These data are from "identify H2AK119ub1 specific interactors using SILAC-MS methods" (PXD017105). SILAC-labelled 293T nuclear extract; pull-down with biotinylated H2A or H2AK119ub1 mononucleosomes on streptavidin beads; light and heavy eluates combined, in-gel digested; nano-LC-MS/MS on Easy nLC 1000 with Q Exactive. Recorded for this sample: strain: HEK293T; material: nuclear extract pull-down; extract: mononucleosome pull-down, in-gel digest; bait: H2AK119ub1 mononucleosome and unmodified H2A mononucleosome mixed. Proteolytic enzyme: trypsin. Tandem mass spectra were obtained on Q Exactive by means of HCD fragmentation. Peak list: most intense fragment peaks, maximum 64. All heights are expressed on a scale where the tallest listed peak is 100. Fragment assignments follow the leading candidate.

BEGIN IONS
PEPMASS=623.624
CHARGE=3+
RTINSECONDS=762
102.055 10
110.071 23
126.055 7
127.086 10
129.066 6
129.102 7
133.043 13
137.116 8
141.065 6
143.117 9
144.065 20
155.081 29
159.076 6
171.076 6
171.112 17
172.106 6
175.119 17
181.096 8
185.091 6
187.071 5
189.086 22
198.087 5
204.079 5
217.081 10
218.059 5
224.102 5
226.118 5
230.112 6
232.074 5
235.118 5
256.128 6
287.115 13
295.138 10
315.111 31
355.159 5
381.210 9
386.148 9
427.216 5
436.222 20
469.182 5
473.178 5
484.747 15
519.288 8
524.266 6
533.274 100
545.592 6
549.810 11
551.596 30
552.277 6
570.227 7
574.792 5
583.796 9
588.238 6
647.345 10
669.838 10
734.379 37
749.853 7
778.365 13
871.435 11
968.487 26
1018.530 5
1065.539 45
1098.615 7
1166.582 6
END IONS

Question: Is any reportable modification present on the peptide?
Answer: Yes, it carries carbamidomethylation on C5.

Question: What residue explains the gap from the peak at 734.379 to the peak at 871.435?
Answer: Between the peaks lies a gap of 137.056, matching histidine (H), for which the residue mass is 137.059.

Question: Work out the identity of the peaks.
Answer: 110.071 [immonium H], 127.086 [internal PG-CO], 133.043 [immonium C(cam)], 141.065 [internal AS-H2O], 155.081 [internal PG], 159.076 [internal AS], 172.106 [y3-H2O++], 175.119 [y1], 189.086 [a2], 204.079 [internal C[+57.0215]A-CO], 217.081 [b2], 218.059 [internal GC[+57.0215]], 232.074 [internal C[+57.0215]A], 235.118 [internal PH], 256.128 [internal TPG], 315.111 [internal PGC[+57.0215]], 386.148 [internal PGC[+57.0215]A], 427.216 [y8-H2O++], 436.222 [y8++], 484.747 [y9++], 519.288 [y5], 524.266 [y10-H2O++], 533.274 [y10++], 551.596 [y16+++], 574.792 [y11-H2O++], 583.796 [y11++], 647.345 [y6], 669.838 [y13++], 734.379 [y7], 749.853 [y14++], 778.365 [y15++], 871.435 [y8], 968.487 [y9], 1065.539 [y10], 1166.582 [y11]

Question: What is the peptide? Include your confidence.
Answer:
1) DTPGC[+57.0215]ATTPPHSQASSVR (99%)